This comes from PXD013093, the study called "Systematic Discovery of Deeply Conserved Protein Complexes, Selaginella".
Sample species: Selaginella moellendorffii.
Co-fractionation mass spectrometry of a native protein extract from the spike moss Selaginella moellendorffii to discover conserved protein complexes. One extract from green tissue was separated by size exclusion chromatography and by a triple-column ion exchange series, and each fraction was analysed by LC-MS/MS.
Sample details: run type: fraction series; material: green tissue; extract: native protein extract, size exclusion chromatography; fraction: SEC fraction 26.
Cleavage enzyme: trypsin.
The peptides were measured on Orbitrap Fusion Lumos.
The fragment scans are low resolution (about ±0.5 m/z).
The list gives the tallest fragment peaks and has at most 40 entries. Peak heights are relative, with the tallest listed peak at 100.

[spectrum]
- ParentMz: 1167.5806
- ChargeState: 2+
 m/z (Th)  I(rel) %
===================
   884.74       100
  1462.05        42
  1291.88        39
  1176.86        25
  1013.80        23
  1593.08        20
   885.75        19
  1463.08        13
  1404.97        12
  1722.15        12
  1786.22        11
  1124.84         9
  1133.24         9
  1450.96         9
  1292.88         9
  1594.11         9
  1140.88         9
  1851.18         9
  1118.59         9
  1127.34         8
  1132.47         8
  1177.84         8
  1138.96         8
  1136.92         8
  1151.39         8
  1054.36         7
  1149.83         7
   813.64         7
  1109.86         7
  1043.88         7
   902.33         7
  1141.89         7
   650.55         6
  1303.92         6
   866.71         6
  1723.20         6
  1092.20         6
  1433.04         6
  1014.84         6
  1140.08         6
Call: VSIALEEMGLDYEPHTFNIR
Match confidence: 0.99
Modifications: none
Theoretical neutral mass: 2333.1362 Da
Explained intensity: 79%
From protein: Glutathione S-transferase (SELMODRAFT_271267, D8S375)
Position in protein: 16-35
Organism: Selaginella moellendorffii
Order not fixed by the main ion series: V1-L5, P14-H15, F17-R20
Fragment assignments: y5 650.55, y7 884.74, y8 1013.80, y9 1176.86, y10 1291.88, y11 1404.97, y12 1462.05, y13 1593.08, y14 1722.15, y15 1851.18, b10 1043.88, b13 1450.96, b16 1786.22, y7-H2O 866.71, b11-H2O 1140.88, b12-H2O 1303.92, b13-H2O 1433.04, y7 M+1 885.75, y8 M+1 1014.84, b11-H2O M+1 1141.89, y9 M+1 1177.84, y10 M+1 1292.88, y12 M+1 1463.08, y13 M+1 1594.11, y14 M+1 1723.20